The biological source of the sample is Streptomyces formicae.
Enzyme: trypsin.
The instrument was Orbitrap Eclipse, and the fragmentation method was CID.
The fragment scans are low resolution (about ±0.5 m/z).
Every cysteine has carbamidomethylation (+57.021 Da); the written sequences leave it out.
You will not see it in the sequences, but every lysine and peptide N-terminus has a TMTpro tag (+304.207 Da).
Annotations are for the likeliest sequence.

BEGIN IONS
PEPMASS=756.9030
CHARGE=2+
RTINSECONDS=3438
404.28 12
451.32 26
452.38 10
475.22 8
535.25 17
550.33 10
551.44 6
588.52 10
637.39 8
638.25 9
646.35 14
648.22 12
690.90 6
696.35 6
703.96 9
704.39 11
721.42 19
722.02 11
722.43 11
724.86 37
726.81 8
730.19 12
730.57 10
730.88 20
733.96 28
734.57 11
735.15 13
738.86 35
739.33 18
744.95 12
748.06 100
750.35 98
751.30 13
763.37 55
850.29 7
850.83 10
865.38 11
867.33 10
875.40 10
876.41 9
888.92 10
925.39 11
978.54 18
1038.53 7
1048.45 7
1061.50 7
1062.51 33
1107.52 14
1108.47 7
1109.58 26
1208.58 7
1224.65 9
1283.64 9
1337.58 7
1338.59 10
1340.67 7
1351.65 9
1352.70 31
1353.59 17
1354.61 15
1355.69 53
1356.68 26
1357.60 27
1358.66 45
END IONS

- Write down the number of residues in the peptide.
  The peptide has 11 residues.

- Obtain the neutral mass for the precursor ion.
  1511.791 Da; that is (m/z − 1.00728) times 2.

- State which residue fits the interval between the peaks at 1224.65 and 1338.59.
  Difference 113.94, in line with asparagine (N) (residue mass 114.04).

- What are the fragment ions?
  {"748.06": "precursor-H2O^2+", "750.35": "y7", "763.37": "b4", "978.54": "y9 or b7", "535.25": "y4 or b2", "1107.52": "y10", "751.30": "y7 isotope", "648.22": "b3", "865.38": "y8", "1338.59": "b10", "1224.65": "b9", "1108.47": "y10 isotope"}

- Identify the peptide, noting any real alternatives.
  TELDGGTFVNR
How sure: confident, 99%
Alternative assignments: none

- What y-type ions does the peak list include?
  y7, y8 and y10.

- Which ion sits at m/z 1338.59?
  What appears at m/z 1338.59 is b10, namely the first 10 residues (TELDGGTFVN), charge 1+.

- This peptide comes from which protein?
  Phage integrase family protein (KY5_2584, A0A291Q7M3), residues 73 to 83.